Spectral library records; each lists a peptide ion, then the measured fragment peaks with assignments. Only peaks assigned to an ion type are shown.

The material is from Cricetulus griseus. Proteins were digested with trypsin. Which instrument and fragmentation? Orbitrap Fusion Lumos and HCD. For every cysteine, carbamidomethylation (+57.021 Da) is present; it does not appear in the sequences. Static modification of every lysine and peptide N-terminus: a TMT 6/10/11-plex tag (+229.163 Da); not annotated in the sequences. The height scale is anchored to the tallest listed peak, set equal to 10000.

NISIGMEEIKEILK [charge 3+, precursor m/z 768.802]
230.170|10000 "intact tag"
316.219|675 "a1"
344.214|3399 "b1"
376.277|4309 "y1"
429.303|1244 "a2"
457.297|1785 "b2"
489.361|1693 "y2"
544.331|2300 "b3"
601.419|531 "y6++"
602.445|1291 "y3"
657.414|965 "b4"
714.435|1227 "b5"
731.487|1170 "y4"
787.456|674 "b10++"
824.492|684 "y10++"
845.479|467 "b6"
851.978|1054 "b11++"
908.519|458 "b12++"
924.551|1044 "y12++"
974.518|695 "b7"
981.092|553 "y13++"
1088.745|894 "y5"
1103.562|1243 "b8"
1216.646|470 "b9"
Assignment confidence: 99%

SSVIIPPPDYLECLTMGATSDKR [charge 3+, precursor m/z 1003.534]
136.076|1103 "immonium Y"
175.119|1148 "y1"
213.087|504 "int. PD"
230.170|6152 "intact tag"
266.692|1443 "y2++"
310.140|869 "int. PPD"
317.203|652 "b1"
376.151|472 "int. PDY"
376.240|487 "a2"
404.234|1759 "b2"
407.193|1378 "int. PPPD"
473.203|656 "int. PPDY"
475.308|1553 "a3"
485.293|488 "b3-H2O"
503.303|5327 "b3"
515.350|519 "y2-NH3"
532.378|3433 "y2"
570.256|560 "int. PPPDY"
586.288|462 "int. PPDYL"
588.391|969 "a4"
616.387|10000 "b4"
683.341|354 "int. PPPDYL"
701.476|698 "a5"
715.330|481 "int. PPDYLE"
729.471|5981 "b5"
963.541|1168 "y7"
1092.037|493 "y17++"
1094.582|1005 "y8"
1195.629|1042 "y9"
1308.713|560 "y10"
1468.743|633 "y11"
1469.745|795 "y11 M+1"
1597.785|461 "y12"
1598.788|574 "y12 M+1"
Assignment confidence: 99%